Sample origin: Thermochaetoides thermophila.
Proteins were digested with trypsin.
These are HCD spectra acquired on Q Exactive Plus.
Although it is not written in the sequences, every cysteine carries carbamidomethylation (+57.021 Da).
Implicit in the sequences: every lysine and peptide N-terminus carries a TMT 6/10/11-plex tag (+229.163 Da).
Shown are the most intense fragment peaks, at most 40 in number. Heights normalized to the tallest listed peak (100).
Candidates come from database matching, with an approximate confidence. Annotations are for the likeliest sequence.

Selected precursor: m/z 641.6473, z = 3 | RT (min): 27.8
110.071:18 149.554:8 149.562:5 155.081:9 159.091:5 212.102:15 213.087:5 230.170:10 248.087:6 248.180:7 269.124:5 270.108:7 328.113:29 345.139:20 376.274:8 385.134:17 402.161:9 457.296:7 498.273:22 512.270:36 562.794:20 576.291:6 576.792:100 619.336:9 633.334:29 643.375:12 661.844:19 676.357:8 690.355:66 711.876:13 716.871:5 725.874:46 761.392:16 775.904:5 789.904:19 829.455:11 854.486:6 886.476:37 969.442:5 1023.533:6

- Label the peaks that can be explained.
  - 248.09: y2
- 345.14: y3
- 402.16: y4
- 457.30: b3
- 643.38: b4
- 829.46: b5
- 886.48: b6
- 1023.53: b7
- 512.27: b7(2+)
- 576.79: b8(2+)
- 633.33: b9(2+)
- 661.84: b10(2+)
- 690.36: b11(2+)
- 725.87: b12(2+)
- 761.39: b13(2+)
- 789.90: b14(2+)
- 328.11: y3-NH3
- 385.13: y4-NH3
- 716.87: b12-H2O(2+)
- 155.08: int. GP
- 212.10: int. PN
- 269.12: int. GPN
- 110.07: imm H
- 159.09: imm W
- 230.17: tag ion

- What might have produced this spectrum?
  VGAWWGHEIGGAAGPND
Est. probability: 0.99